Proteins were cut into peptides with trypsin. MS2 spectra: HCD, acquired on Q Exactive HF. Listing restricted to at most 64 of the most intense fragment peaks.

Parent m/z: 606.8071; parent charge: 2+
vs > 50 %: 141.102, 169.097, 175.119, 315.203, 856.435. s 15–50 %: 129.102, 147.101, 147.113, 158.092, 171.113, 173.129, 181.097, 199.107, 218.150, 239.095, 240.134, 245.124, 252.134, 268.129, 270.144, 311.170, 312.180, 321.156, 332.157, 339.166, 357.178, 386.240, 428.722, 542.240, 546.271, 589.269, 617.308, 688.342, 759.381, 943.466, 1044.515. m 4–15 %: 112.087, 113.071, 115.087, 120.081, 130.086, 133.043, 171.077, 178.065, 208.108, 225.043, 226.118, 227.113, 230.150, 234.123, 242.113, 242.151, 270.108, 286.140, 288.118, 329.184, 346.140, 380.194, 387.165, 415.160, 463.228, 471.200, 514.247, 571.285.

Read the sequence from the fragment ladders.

In neutral form, the 2+ precursor at m/z 606.8071 has a mass of 1211.600 Da.

The y series goes from the C-terminus, and its starting value is water plus a proton (19.018):
y1 147.113: +128.095 = K
y2 218.150: +71.037 = A
y3 315.203: +97.053 = P
y4 386.240: +71.037 = A
y5 546.271: +160.031 = C(+57.02)
y6 617.308: +71.037 = A
y7 688.342: +71.034 = A
y8 759.381: +71.039 = A
y9 856.435: +97.054 = P
y10 943.466: +87.031 = S
y11 1044.515: +101.049 = T
From the final y ion to the full peptide (MH+): 168.09 = a gap that may be A + P (this step gives no order)

Series: b; read from: N-terminus; start: a proton (1.007):
b2 169.097: +168.090 = a gap that may be A + P (this step gives no order)
b3 270.144: +101.047 = T
b4 357.178: +87.034 = S

The steps fix [gap 168.090]TSPAAAC[Carbamidomethyl]APAK, where a mass stands for residues that they leave open.

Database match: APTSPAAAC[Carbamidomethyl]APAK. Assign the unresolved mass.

AP weighs 168.090, for the gap of 168.090.
Whole peptide: calculated 1211.597 Da, measured 1211.600.

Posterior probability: 0.99
Fragment annotation: {"y1-H2O": 129.102, "y1-NH3": 130.086, "Imm-C(cam)": 133.043, "a2": 141.102, "y1": 147.113, "b2": 169.097, "int PT-CO": 171.113, "int PT-H2O": 181.097, "int PT": 199.107, "y2": 218.150, "int PAA": 240.134, "a3": 242.151, "b3-H2O": 252.134, "int PTS-H2O": 268.129, "b3": 270.144, "int PTS": 286.140, "int PAAA": 311.170, "y3": 315.203, "a4": 329.184, "b4-H2O": 339.166, "b4": 357.178, "y8²⁺": 380.194, "y4": 386.240, "y9²⁺": 428.722, "y10-H2O²⁺": 463.228, "int PAAAC[Carbamidomethyl]": 471.200, "y11-NH3²⁺": 514.247, "int PAAAC[Carbamidomethyl]A": 542.240, "y5": 546.271, "y12²⁺": 571.285, "y6": 617.308, "y7": 688.342, "y8": 759.381, "y9": 856.435, "y10": 943.466, "y11": 1044.515}